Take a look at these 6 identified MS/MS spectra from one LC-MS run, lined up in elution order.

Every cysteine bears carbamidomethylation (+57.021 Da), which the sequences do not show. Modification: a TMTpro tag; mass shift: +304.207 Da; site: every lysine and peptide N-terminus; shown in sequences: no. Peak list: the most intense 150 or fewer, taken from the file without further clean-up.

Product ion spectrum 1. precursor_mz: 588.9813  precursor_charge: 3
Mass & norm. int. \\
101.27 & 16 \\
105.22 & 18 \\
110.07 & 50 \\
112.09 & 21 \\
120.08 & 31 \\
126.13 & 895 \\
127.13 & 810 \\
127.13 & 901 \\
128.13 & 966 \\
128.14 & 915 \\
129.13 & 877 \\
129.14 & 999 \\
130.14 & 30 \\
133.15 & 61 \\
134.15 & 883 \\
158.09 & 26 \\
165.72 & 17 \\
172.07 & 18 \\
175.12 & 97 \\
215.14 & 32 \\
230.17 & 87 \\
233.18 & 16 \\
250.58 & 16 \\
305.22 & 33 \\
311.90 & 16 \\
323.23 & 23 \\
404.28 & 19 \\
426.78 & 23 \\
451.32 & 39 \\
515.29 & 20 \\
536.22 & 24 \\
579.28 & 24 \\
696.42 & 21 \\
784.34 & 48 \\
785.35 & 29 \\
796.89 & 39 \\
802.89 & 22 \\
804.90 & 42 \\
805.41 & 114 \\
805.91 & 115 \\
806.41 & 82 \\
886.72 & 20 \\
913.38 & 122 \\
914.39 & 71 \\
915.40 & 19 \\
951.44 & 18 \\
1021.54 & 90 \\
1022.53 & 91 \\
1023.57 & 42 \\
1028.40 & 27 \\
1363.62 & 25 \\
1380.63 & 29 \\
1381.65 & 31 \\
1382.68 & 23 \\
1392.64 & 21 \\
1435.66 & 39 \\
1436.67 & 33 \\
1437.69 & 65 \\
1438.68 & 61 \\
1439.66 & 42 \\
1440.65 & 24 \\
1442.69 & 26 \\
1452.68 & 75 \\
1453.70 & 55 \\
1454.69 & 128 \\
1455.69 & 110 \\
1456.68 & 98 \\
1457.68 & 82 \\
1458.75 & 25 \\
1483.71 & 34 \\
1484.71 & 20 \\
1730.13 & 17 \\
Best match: KDEFTCSNR
Confidence in the match: 99%
Precursor error: +5.6 ppm | Share of listed intensity explained: 79%
Fragment assignments: {"129.14": "reporter ion", "128.13": "reporter ion", "128.14": "reporter ion", "127.13": "reporter ion", "126.13": "reporter ion", "134.15": "reporter ion", "129.13": "reporter ion", "127.13": "reporter ion", "913.38": "y_7", "175.12": "y_1", "914.39": "y_7 13C", "133.15": "reporter ion", "784.34": "y_6", "305.22": "cleaved tag", "120.08": "immonium F", "130.14": "reporter ion", "785.35": "y_6 13C", "1028.40": "y_8", "158.09": "y_1-NH3", "1458.75": "b_7-H2O", "536.22": "y_4", "426.78": "b_2 2+", "112.09": "immonium R-NH3", "915.40": "y_7 13C2"}

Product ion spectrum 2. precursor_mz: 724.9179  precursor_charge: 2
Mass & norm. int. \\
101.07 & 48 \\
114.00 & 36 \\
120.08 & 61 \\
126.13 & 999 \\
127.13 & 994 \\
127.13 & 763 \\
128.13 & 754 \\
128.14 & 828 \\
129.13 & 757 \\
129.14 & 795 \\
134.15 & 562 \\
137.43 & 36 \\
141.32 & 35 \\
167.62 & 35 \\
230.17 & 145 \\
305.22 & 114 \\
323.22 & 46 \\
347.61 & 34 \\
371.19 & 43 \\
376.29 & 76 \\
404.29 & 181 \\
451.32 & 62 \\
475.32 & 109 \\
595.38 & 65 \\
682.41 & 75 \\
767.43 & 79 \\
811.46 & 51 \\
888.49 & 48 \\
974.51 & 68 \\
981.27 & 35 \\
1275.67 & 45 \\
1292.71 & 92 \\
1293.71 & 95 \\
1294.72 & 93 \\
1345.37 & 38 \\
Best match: VAYESGSK
Confidence in the match: 99%
Precursor error: +3.1 ppm | Share of listed intensity explained: 88%
Fragment assignments: {"126.13": "reporter ion", "127.13": "reporter ion", "128.14": "reporter ion", "129.14": "reporter ion", "127.13": "reporter ion", "129.13": "reporter ion", "128.13": "reporter ion", "134.15": "reporter ion", "404.29": "b_1", "305.22": "cleaved tag", "475.32": "b_2", "767.43": "b_4", "376.29": "a_1", "682.41": "y_4", "974.51": "y_6", "595.38": "y_3", "451.32": "y_1", "811.46": "y_5"}

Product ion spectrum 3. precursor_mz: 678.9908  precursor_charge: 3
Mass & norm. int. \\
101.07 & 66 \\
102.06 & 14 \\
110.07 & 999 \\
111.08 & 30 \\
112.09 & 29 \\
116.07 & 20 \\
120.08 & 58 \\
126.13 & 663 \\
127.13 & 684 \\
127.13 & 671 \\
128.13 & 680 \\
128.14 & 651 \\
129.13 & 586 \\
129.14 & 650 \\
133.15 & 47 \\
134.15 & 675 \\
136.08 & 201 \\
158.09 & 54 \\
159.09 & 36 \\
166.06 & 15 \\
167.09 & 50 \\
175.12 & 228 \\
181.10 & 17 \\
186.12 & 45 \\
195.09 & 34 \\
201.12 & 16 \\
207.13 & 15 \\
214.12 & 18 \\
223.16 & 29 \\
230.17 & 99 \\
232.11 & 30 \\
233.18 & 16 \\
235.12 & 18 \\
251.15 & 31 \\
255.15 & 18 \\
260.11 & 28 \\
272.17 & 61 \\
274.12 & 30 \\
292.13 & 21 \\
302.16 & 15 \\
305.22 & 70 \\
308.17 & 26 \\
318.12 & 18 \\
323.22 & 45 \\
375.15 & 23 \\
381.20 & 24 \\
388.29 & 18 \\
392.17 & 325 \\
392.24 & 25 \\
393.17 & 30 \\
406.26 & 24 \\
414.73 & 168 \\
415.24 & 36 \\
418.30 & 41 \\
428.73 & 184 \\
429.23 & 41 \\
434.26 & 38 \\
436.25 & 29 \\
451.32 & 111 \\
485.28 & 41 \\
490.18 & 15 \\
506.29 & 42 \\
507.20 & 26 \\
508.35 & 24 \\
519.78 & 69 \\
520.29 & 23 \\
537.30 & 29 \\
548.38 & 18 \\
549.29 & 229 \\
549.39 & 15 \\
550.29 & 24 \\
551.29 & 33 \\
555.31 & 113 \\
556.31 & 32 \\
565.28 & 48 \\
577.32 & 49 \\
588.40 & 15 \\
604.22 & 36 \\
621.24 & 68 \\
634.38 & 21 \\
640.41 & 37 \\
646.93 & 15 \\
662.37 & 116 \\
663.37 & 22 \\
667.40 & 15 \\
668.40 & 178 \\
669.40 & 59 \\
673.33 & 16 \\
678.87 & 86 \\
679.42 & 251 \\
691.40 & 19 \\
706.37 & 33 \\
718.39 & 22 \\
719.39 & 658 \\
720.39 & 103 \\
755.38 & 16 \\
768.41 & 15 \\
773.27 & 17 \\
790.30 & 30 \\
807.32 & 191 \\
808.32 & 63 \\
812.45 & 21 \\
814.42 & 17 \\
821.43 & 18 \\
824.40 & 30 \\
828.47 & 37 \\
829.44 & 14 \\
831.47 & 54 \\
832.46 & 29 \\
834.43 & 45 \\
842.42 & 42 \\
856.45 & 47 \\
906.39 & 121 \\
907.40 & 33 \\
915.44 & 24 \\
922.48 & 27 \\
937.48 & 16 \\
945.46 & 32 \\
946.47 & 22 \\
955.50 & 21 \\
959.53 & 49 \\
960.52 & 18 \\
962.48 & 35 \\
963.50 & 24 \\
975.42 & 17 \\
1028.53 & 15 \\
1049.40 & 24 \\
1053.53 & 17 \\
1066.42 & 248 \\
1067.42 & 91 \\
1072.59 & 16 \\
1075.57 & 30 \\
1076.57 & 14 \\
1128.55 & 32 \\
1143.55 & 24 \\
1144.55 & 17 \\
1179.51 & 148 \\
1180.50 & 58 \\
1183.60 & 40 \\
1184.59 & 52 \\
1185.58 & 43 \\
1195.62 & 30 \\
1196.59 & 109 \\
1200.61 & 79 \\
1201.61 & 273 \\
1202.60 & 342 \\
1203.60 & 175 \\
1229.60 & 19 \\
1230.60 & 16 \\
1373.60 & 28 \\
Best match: EDLGHLCVWNDGCR
Confidence in the match: 99%
Precursor error: +6.6 ppm | Share of listed intensity explained: 70%
Fragment assignments: {"110.07": "immonium H", "127.13": "reporter ion", "128.13": "reporter ion", "134.15": "reporter ion", "127.13": "reporter ion", "126.13": "reporter ion", "719.39": "b_4", "128.14": "reporter ion", "129.14": "reporter ion", "129.13": "reporter ion", "392.17": "y_3", "1066.42": "y_8", "549.29": "b_2", "175.12": "y_1", "807.32": "y_6", "428.73": "b_5 2+", "1179.51": "y_9", "906.39": "y_7", "662.37": "b_3", "720.39": "b_4 13C", "1067.42": "y_8 13C", "305.22": "cleaved tag", "621.24": "y_5", "808.32": "y_6 13C", "1180.50": "y_9 13C", "158.09": "y_1-NH3", "167.09": "int(GH-CO)", "565.28": "b_7 2+", "856.45": "b_5", "133.15": "reporter ion", "485.28": "b_6 2+", "429.23": "b_5 2+ 13C", "434.26": "b_1", "159.09": "immonium W", "604.22": "y_5-NH3", "195.09": "int(GH)", "907.40": "y_7 13C", "251.15": "int(HL)", "274.12": "int(LC)", "111.08": "immonium H 13C", "232.11": "int(CV-CO)", "790.30": "y_6-NH3", "393.17": "y_3 13C", "112.09": "immonium R-NH3", "223.16": "int(HL-CO)", "1373.60": "y_11", "260.11": "int(CV)", "308.17": "int(LGH)", "507.20": "y_4", "406.26": "a_1", "550.29": "b_2 13C", "1049.40": "y_8-NH3", "375.15": "y_3-NH3", "663.37": "b_3 13C", "634.38": "a_3", "691.40": "a_4", "318.12": "y_2-NH3", "490.18": "y_4-NH3", "102.06": "immonium E"}
Further peaks fit a co-eluting peptide: MTMSSLVER [z=2] - b_4 755.38, y_7 821.43, b_5 842.42, y_8 922.48, b_6 955.50, b_8 1183.60

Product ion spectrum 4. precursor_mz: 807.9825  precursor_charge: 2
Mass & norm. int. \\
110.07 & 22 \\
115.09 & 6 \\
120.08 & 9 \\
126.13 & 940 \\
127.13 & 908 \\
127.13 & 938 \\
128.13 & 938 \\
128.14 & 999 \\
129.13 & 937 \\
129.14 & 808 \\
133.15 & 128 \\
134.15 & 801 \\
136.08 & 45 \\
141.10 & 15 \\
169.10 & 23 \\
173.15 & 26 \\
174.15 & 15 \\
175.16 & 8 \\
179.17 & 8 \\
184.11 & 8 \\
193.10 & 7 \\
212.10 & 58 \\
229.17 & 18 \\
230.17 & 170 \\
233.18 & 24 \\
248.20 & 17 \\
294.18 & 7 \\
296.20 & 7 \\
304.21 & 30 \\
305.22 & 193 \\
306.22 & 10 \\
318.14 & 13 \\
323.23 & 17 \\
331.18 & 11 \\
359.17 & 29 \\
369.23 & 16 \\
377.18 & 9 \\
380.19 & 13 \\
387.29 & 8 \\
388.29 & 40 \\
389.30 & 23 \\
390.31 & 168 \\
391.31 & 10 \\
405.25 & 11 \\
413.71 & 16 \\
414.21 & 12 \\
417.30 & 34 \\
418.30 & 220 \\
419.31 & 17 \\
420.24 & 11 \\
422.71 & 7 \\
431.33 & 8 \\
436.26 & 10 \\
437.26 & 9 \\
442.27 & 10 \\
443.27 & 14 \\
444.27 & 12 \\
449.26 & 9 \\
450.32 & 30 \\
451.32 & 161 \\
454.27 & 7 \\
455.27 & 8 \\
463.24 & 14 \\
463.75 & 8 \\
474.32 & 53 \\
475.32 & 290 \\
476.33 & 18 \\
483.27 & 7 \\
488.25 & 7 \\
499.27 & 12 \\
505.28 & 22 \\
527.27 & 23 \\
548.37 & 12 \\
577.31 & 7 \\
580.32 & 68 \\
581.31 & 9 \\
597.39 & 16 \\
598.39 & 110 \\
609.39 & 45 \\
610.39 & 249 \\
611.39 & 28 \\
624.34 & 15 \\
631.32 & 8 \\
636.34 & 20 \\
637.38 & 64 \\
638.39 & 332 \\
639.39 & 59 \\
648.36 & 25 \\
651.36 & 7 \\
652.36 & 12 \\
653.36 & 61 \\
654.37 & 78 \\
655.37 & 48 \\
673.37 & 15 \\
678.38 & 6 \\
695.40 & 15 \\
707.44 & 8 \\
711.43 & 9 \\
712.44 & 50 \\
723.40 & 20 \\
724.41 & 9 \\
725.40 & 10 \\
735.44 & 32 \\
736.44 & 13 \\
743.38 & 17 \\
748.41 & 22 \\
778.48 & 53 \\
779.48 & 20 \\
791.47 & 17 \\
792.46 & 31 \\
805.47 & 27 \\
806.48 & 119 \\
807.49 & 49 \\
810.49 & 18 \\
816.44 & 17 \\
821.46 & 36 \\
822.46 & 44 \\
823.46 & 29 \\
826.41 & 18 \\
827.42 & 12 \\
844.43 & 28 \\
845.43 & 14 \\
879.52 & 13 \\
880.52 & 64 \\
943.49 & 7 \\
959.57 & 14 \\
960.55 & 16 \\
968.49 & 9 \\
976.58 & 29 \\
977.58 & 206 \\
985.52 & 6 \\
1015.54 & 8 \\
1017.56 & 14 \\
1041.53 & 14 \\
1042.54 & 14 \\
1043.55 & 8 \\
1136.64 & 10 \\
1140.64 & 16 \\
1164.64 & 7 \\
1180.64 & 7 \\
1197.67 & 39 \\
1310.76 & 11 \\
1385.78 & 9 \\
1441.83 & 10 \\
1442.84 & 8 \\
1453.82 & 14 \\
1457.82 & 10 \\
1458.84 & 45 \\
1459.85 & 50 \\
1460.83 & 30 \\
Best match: IGYPAPNFK
Confidence in the match: 99%
Precursor error: +4.8 ppm | Share of listed intensity explained: 82%
Fragment assignments: {"128.14": "reporter ion", "126.13": "reporter ion", "127.13": "reporter ion", "128.13": "reporter ion", "129.13": "reporter ion", "127.13": "reporter ion", "129.14": "reporter ion", "134.15": "reporter ion", "638.39": "b_3", "475.32": "b_2", "610.39": "a_3", "418.30": "b_1", "977.58": "y_6", "305.22": "cleaved tag", "390.31": "a_1", "451.32": "y_1", "133.15": "reporter ion", "598.39": "y_2", "880.52": "y_5", "639.39": "b_3 13C", "212.10": "int(PN)", "712.44": "y_3", "136.08": "immonium Y", "1197.67": "y_8", "735.44": "b_4", "792.46": "y_4-NH3", "359.17": "int(PNF)", "611.39": "a_3 13C", "169.10": "int(PA)", "527.27": "int(PAPNF)", "476.33": "b_2 13C", "419.31": "b_1 13C", "960.55": "y_6-NH3", "1140.64": "y_7", "141.10": "int(PA-CO)", "695.40": "y_3-NH3", "1017.56": "b_7", "318.14": "int(GYP)", "736.44": "b_4 13C", "380.19": "int(PAPN)", "405.25": "y_4 2+", "1136.64": "a_8", "306.22": "cleaved tag 13C", "391.31": "a_1 13C", "120.08": "immonium F", "707.44": "a_4", "184.11": "int(PN-CO)", "1180.64": "y_8-NH3", "1164.64": "b_8"}

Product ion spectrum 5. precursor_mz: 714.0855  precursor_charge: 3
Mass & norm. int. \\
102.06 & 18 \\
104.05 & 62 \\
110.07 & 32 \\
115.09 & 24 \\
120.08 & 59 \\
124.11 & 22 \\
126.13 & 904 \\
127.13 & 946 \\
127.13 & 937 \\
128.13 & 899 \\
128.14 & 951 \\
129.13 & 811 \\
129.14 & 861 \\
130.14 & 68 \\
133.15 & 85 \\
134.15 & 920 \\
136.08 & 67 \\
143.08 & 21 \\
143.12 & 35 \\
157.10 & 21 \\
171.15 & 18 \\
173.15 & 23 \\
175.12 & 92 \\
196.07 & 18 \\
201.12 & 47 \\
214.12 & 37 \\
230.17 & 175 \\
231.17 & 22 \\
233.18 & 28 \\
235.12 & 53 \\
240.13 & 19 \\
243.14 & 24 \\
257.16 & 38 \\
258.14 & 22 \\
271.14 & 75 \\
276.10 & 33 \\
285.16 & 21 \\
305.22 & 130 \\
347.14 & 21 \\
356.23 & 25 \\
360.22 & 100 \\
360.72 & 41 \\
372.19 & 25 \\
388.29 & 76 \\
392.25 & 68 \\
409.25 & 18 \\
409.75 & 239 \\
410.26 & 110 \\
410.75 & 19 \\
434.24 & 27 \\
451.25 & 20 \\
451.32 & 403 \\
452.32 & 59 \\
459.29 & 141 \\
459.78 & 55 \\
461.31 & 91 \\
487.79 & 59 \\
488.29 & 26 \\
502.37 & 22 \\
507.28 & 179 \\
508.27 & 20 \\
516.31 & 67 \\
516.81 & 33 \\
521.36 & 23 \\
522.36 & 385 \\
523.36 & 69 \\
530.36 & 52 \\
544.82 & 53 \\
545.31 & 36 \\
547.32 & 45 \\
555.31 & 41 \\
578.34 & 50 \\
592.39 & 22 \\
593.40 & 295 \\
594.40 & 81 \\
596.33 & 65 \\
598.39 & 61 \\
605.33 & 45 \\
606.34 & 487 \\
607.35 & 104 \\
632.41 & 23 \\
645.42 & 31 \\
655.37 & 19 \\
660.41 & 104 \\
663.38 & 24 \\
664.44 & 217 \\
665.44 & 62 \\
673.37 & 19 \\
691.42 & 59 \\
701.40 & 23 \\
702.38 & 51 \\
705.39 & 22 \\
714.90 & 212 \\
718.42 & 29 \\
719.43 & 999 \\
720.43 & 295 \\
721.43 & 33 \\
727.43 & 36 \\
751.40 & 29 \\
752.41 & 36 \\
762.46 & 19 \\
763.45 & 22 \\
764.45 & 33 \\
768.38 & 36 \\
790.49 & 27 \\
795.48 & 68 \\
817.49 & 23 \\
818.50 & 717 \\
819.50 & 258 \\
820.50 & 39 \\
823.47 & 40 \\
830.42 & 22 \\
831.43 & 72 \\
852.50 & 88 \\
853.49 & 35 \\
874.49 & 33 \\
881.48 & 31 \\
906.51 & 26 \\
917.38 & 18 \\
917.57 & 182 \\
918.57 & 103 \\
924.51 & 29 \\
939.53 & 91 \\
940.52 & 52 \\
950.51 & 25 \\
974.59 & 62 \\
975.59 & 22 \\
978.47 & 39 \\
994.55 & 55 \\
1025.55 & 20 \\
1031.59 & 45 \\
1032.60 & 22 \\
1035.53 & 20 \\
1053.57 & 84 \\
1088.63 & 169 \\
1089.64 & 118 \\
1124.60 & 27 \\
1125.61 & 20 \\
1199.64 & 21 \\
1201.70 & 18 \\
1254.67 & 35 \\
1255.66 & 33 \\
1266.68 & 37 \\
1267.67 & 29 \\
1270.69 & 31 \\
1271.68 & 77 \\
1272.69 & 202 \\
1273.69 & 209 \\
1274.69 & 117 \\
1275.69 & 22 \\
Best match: SDVIVVGGGISGMAAAK
Confidence in the match: 99%
Precursor error: +6.0 ppm | Share of listed intensity explained: 73%
Fragment assignments: {"719.43": "b_4", "128.14": "reporter ion", "127.13": "reporter ion", "127.13": "reporter ion", "134.15": "reporter ion", "126.13": "reporter ion", "128.13": "reporter ion", "129.14": "reporter ion", "129.13": "reporter ion", "818.50": "b_5", "606.34": "b_3", "451.32": "y_1", "522.36": "y_2", "593.40": "y_3", "720.43": "b_4 13C", "819.50": "b_5 13C", "664.44": "y_4", "917.57": "b_6", "507.28": "b_2", "1088.63": "b_9", "305.22": "cleaved tag", "607.35": "b_3 13C", "918.57": "b_6 13C", "939.53": "y_7", "852.50": "y_6", "133.15": "reporter ion", "594.40": "y_3 13C", "271.14": "int(VGGG)", "523.36": "y_2 13C", "795.48": "y_5", "392.25": "b_1", "130.14": "reporter ion", "665.44": "y_4 13C", "974.59": "b_7", "104.05": "immonium M", "452.32": "y_1 13C", "578.34": "a_3", "201.12": "int(IS)", "214.12": "int(VGG)", "276.10": "int(SGM)", "721.43": "b_4 13C2", "115.09": "int(AA-CO)", "817.49": "y_15 2+", "975.59": "b_7 13C", "258.14": "int(GIS)", "347.14": "int(SGMA)", "285.16": "int(GGGI)", "143.08": "int(AA)", "157.10": "int(VG)", "240.13": "int(GIS-H2O)"}

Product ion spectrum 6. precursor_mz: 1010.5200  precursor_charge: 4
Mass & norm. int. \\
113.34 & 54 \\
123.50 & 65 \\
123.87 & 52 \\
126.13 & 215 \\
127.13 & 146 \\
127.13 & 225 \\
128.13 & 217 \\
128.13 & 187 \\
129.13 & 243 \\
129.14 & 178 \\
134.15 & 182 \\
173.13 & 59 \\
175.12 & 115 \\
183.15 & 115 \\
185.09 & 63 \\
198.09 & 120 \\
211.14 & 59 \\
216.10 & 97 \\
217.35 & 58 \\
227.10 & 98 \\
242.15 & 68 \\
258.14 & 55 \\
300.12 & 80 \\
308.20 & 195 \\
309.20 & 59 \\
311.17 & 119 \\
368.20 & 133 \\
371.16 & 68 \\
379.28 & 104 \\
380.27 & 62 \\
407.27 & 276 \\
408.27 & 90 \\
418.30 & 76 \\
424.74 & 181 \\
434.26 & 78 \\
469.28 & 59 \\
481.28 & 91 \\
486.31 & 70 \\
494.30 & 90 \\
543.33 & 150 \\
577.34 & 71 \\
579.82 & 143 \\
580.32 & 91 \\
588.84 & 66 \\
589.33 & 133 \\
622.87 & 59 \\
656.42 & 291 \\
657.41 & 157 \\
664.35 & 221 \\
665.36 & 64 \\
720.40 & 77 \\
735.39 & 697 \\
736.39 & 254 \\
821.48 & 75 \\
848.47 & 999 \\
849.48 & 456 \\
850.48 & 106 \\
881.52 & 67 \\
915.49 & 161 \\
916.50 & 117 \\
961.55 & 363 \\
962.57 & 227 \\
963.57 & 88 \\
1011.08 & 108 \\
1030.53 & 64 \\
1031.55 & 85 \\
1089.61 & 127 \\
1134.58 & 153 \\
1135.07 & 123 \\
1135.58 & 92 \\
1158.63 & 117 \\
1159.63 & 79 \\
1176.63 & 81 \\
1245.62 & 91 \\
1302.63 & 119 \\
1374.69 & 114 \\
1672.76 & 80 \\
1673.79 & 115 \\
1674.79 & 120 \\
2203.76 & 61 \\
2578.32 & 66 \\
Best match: ETEALLQSIGISPEPPLVSTPSDAGSQDSGDLGPLTR
Confidence in the match: 90%
Precursor error: -2.4 ppm | Share of listed intensity explained: 71%
Fragment assignments: {"848.47": "b_5", "735.39": "b_4", "849.48": "b_5 13C", "961.55": "b_6", "656.42": "y_6", "407.27": "int(PPLV)", "736.39": "b_4 13C", "129.13": "reporter ion", "127.13": "reporter ion", "664.35": "b_3", "128.13": "reporter ion", "126.13": "reporter ion", "308.20": "int(PPL)", "128.13": "reporter ion", "134.15": "reporter ion", "129.14": "reporter ion", "915.49": "y_9", "657.41": "y_6 13C", "543.33": "y_5", "127.13": "reporter ion", "1089.61": "b_7", "198.09": "int(QS-H2O)", "1302.63": "y_13", "1158.63": "b_8-H2O", "916.50": "y_9 13C", "183.15": "int(PL-CO)", "175.12": "y_1", "850.48": "b_5 13C2", "227.10": "int(PE)", "216.10": "int(QS)", "1245.62": "y_12", "494.30": "int(PPLVS)", "1176.63": "b_8", "300.12": "int(PSD)", "1672.76": "y_17", "1159.63": "b_8-H2O 13C", "434.26": "b_1", "486.31": "y_4", "371.16": "int(PSDA)", "242.15": "int(LQ)", "665.36": "b_3 13C", "1030.53": "y_10", "185.09": "int(SP)", "469.28": "y_4-NH3", "309.20": "int(PPL) 13C", "211.14": "int(PL)", "258.14": "int(SIG)"}

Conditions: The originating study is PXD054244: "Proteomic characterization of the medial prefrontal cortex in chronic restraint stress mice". This sample is of Mus musculus origin. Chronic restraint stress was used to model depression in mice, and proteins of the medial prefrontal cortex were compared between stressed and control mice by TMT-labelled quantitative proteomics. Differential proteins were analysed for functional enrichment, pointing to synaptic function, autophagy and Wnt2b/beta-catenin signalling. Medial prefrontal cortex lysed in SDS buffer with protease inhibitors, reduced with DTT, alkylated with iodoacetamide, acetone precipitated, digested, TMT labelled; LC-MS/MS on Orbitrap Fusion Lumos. Conditions of this sample: material: medial prefrontal cortex. Protein digestion was performed with trypsin. Which instrument? Orbitrap Fusion Lumos.